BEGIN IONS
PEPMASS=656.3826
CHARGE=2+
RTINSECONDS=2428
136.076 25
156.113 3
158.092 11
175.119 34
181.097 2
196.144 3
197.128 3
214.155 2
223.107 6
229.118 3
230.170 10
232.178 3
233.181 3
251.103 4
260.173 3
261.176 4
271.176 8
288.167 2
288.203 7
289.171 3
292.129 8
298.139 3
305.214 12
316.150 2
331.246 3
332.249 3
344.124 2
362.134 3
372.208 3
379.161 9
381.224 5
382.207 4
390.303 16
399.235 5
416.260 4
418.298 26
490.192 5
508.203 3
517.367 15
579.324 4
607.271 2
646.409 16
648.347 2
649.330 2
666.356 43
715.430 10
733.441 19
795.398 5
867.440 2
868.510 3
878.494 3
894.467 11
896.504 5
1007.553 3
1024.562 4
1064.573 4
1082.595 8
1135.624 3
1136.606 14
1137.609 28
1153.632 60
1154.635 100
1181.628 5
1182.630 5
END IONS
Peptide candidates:
1. (tmtpro)-IVESYQIR, probability 0.99
Elemental formula: C53[13C]7H99N13[15N]2O17
Monoisotopic mass: 1310.7519 Da
Matched intensity: 52%
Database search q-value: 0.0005
Protein match: Contactin-1 (Cntn1, Q63198)
Taxon: Rattus norvegicus
Observed mass: 1310.751 Da
Labelled peaks: immonium Y = 136.076, y1-NH3 = 158.092, y1 = 175.119, internal SY-CO = 223.107, internal VE = 229.118, internal SY = 251.103, y2-NH3 = 271.176, y2 = 288.203, internal YQ = 292.129, internal VES-H2O = 298.139, tag ion = 305.214, internal VES = 316.150, internal SYQ = 379.161, a1 = 390.303, y3-NH3 = 399.235, y3 = 416.260, b1 = 418.298, internal ESYQ = 508.203, b2 = 517.367, y4 = 579.324, b3 = 646.409, y5-H2O = 648.347, y5-NH3 = 649.330, y5 = 666.356, b4-H2O = 715.430, b4 = 733.441, y6 = 795.398, a5 = 868.510, b5-H2O = 878.494, y7 = 894.467, b5 = 896.504, b6 = 1024.562

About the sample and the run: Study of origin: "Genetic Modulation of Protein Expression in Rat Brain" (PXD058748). The origin of the sample is Rattus norvegicus. Cleavage enzyme: trypsin. The measurements used Orbitrap Fusion as the mass spectrometer and HCD for fragmentation.